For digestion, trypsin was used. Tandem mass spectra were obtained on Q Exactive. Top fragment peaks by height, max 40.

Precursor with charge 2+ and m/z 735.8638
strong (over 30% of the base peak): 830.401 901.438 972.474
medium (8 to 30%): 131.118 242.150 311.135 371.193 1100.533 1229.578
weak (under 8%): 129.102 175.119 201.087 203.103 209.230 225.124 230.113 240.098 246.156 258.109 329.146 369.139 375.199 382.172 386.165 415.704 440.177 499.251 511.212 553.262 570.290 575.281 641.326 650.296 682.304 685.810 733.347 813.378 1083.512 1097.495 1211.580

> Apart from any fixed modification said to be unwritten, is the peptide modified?
Modifications to report: none.

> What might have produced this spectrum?
LQEQAAPSAAEEAR (99%)

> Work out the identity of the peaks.
175.119 → y1
201.087 → internal AE
225.124 → b2-17
230.113 → internal SAA
240.098 → internal QE-18
242.150 → b2
246.156 → y2
258.109 → internal QE
311.135 → internal EQA-18
329.146 → internal EQA
371.193 → b3
375.199 → y3
386.165 → internal QEQ
415.704 → y8(2+)
499.251 → b4
553.262 → b5-17
570.290 → b5
575.281 → y5
641.326 → b6
733.347 → y7
813.378 → y8-17
830.401 → y8
901.438 → y9
972.474 → y10
1083.512 → y11-17
1100.533 → y11
1229.578 → y12

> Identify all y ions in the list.
y1, y2, y3, y5, y7, y8, y9, y10, y11 and y12.

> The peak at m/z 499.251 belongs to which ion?
Peak at m/z 499.251, assigned b4: the first 4 residues (LQEQ), charge 1+.

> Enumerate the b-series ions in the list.
b2, b3, b4, b5 and b6.